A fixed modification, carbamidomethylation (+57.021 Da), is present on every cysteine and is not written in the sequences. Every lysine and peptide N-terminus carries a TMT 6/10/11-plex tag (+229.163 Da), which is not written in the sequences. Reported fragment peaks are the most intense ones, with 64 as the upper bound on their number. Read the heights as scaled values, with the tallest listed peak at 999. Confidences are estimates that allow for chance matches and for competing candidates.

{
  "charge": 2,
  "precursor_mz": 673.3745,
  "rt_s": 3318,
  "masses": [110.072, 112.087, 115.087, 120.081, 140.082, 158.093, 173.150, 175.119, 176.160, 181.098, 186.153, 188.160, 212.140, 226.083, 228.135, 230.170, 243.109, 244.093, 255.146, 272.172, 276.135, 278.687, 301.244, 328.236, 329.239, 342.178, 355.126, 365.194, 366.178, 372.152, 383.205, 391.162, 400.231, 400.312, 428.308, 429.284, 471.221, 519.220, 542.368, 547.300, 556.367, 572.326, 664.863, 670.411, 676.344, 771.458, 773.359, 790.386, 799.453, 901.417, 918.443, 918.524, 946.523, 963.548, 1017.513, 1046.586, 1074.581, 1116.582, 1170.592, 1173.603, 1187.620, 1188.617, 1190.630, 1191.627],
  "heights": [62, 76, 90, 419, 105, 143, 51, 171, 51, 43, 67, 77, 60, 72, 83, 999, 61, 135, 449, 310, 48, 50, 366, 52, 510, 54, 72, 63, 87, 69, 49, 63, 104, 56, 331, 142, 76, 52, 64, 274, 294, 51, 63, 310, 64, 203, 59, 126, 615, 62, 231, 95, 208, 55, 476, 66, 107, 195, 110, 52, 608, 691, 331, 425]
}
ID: VVQNEFQPR [0.99]
Monoisotopic mass: 1344.7353 Da | Precursor error: -0.6 ppm | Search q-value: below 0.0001 | Organism: Drosophila melanogaster | Residues whose order the peaks leave open: none
Identified fragments:
112.087	Imm-R-17
120.081	Imm-F
158.093	y1-17
175.119	y1
226.083	int. NE-18
228.135	int. VQ
230.170	whole tag
243.109	int. QN
244.093	int. NE
255.146	y2-17
272.172	y2
276.135	int. FQ
301.244	a1
329.239	b1
342.178	int. VQN
372.152	int. QNE
383.205	y3-17
391.162	int. NEF
400.231	y3
400.312	a2
428.308	b2
471.221	int. VQNE
519.220	int. QNEF
547.300	y4
556.367	b3
664.863	precursor-17^2
670.411	b4
676.344	y5
771.458	a5
773.359	y6-17
790.386	y6
799.453	b5
901.417	y7-17
918.443	y7
918.524	a6
946.523	b6
1017.513	y8
1046.586	a7
1074.581	b7

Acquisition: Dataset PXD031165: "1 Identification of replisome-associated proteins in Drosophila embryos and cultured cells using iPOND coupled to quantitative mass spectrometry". The specimen is from Drosophila melanogaster. The sample was digested using trypsin. Tandem mass spectra were obtained by HCD.